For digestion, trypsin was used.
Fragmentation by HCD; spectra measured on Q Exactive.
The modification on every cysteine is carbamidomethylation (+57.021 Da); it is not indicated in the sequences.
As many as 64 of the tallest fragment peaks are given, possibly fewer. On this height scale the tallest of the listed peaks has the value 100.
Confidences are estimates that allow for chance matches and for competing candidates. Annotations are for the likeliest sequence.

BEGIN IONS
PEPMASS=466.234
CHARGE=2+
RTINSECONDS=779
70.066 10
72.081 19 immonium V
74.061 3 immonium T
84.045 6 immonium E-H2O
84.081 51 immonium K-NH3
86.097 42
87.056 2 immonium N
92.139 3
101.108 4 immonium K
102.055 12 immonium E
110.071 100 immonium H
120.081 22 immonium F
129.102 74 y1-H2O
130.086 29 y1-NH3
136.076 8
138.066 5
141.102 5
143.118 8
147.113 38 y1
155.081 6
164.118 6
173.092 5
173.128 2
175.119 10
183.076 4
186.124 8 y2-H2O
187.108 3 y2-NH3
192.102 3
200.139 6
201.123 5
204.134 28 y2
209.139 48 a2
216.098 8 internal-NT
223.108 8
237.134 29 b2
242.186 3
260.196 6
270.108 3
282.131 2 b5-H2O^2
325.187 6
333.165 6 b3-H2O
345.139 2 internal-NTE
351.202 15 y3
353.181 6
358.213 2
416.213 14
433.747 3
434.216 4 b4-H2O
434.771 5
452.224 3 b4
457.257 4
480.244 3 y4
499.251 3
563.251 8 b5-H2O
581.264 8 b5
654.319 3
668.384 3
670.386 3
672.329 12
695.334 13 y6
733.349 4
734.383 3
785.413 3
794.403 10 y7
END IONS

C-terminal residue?
Lysine, symbol K.

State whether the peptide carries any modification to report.
No, nothing to report.

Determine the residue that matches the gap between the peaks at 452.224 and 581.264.
A residue mass of 129.043, that of glutamate (E), matches the observed gap of 129.040.

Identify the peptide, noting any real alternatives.
HVNTEFGK (prob. 99%)

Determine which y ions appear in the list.
y1, y2, y3, y4, y6 and y7.

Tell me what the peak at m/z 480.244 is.
m/z 480.244 is assigned as y4, that is, the last 4 residues (EFGK), charge 1+.

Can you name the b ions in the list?
b2, b4 and b5.